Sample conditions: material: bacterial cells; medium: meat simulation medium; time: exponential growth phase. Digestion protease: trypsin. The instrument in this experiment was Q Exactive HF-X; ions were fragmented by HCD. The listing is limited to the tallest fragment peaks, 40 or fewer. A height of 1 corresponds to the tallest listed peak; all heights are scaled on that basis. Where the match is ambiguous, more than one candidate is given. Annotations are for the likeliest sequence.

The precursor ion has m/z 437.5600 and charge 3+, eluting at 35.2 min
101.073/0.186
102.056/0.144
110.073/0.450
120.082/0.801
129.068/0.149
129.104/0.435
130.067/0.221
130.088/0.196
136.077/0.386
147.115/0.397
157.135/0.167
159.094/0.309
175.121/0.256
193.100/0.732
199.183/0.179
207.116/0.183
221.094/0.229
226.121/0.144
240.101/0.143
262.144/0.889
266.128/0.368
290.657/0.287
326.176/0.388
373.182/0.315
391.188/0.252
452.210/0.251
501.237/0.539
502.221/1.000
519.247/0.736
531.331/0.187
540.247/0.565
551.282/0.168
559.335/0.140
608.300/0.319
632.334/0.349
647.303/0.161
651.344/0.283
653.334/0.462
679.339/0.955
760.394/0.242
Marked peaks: 147.115 [y1 +K] | 262.144 [y2 +D] | 391.188 [y3 +E] | 519.247 [y4 +Q] | 632.334 [y5 +I] | 760.394 [y7 +GA] | 129.068 [b2 +GA] | 266.128 [b3 +H] | 452.210 [b4 +W] | 551.282 [b5 +V] | 608.300 [b6 +G] | 679.339 [b7 +A] | 129.104 [y1-H2O] | 130.088 [y1-NH3] | 501.237 [y4-H2O] | 502.221 [y4-NH3] | 101.073 [a2] | 651.344 [a7] | 102.056 [imm E] | 110.073 [imm H] | 159.094 [imm W]
Peptide candidates:
1) GAHWVGAIQEDK	0.99
PTMs: none
Chemical formula: C58H87N17O18
Calculated monoisotopic mass: 1309.6415 Da
Precursor mass error: +12.7 ppm
Intensity explained: 59%
Backbone bonds with an ion: 10 of 11
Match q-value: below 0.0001
Neutral mass: 1309.658 Da
Order not shown by the fragments: G1-A2